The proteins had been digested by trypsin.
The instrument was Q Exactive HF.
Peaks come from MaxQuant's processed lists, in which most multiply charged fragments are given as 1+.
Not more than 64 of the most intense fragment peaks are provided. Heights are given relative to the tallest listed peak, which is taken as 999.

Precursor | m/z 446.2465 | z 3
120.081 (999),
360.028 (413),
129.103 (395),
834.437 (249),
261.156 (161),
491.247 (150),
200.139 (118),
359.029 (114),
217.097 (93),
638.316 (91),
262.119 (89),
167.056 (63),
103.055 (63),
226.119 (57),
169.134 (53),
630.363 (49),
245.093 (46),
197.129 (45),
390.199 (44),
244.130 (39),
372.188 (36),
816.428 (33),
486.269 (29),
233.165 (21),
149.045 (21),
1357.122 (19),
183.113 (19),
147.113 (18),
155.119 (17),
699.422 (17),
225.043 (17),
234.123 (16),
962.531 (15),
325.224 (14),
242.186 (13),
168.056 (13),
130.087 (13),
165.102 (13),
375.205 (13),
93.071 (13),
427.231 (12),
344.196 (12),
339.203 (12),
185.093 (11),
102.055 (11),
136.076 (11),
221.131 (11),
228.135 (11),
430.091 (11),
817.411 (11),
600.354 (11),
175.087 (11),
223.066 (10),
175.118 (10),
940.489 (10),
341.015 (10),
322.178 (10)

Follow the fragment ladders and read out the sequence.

Precursor m/z 446.2465 at 3+ works out to 1335.718 Da neutral mass.

y-ion series, C-terminus onward, starting at 19.018 (water plus a proton):
y1 147.113: +128.095 = K
y2 261.156: +114.043 = N
y3 390.199: +129.043 = E
y4 491.247: +101.048 = T
y5 638.316: +147.069 = F
y7 834.437: +196.121 = maybe P + V; order not shown
y8 962.531: +128.094 = K
How far from the last y ion to MH+? 374.19 = a gap of unknown composition

Reading the b ions from the N-terminus, with a proton (1.007) as the start:
b2 262.119: +261.112 = maybe F + N; order not shown
b3 375.205: +113.086 = L/I
b5 600.354: +225.149 = maybe K + P; order not shown
b6 699.422: +99.068 = V

From b 600.354, y 834.437 and the neutral mass: 97.06 = P

These singly charged ions give only part of the sequence: (261.112 Da)LKPVFTENK. L is written for L/I.

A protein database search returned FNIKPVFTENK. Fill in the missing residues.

The gap of 261.112 is FN, calculated 261.111.
Total: 1335.719 Da calculated, 1335.718 Da from the precursor.

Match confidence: 99%
Assignments: 147.113: y1 | 261.156: y2 | 390.199: y3 | 491.247: y4 | 638.316: y5 | 834.437: y7 | 962.531: y8 | 262.119: b2 | 375.205: b3 | 600.354: b5 | 699.422: b6 | 129.103: y1-H2O | 130.087: y1-NH3 | 244.130: y2-NH3 | 372.188: y3-H2O | 816.428: y7-H2O | 817.411: y7-NH3 | 245.093: b2-NH3 | 486.269: b4-NH3 | 234.123: a2 | 169.134: int(PV-CO) | 197.129: int(PV) | 200.139: int(NI-CO) | 228.135: int(NI) | 242.186: int(IK) | 325.224: int(KPV) | 344.196: int(PVF) | 102.055: imm E | 120.081: imm F